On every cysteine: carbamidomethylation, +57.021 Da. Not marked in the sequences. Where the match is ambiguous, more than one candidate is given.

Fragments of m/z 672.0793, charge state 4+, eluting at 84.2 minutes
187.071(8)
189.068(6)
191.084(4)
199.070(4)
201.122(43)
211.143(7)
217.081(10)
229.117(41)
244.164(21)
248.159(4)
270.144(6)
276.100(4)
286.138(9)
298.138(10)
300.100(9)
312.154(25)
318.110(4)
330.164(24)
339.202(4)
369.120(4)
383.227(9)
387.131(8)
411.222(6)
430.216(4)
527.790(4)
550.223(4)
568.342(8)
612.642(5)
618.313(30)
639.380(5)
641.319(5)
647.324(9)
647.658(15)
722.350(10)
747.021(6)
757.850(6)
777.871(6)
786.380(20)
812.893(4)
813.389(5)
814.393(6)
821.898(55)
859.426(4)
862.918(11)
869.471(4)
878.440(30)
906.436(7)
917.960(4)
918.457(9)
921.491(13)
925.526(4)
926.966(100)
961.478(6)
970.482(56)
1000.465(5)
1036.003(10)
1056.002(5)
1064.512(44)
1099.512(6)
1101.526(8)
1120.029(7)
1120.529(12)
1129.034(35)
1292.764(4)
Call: LDTVEGMSPLAQMEEERREHVTK (99%)
Formula: C111H185N33O40S2 | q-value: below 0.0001 | From protein: Septin (SEPTIN7, A0A671WQN1) | Protein positions: 320-342 | Organism: Sparus aurata | Neutral mass: 2684.288 Da
Peak identities:
187.071  internal EG
189.068  internal GM
199.070  internal DT-H2O
201.122  a2
211.143  internal PL
217.081  internal DT
229.117  b2
248.159  y2
276.100  internal GMS
286.138  internal VEG
300.100  internal EGM-H2O
312.154  b3-H2O
318.110  internal EGM
330.164  b3
411.222  b4-H2O
527.790  y8^2
618.313  y15^3
647.324  y16^3
647.658  y16^3 13C
722.350  y11^2
777.871  y12-NH3^2
786.380  y12^2
812.893  y13-H2O^2
813.389  b21^3
821.898  y13^2
878.440  y14^2
917.960  y15-H2O^2
918.457  y15-NH3^2
925.526  y7
926.966  y15^2
961.478  y16-H2O^2
970.482  y16^2
1036.003  y17^2
1056.002  y18-NH3^2
1064.512  y18^2
1120.029  y19-H2O^2
1120.529  y19-NH3^2
1129.034  y19^2

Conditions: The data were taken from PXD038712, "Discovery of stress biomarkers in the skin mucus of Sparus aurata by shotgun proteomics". The sample was taken from Sparus aurata. Gilthead seabream were exposed to mild and more intense levels of different stressors (overcrowding, repeated net-handling, hypoxia) in triplicate tanks, with four fish per tank sampled. Skin mucus proteomes were profiled by shotgun proteomics to find minimally invasive stress biomarkers and stress-related pathway changes. Conditions of this sample: material: skin mucus; treatment: hypoxia. Digestion: trypsin. The mass spectrometer used for acquisition was Q Exactive.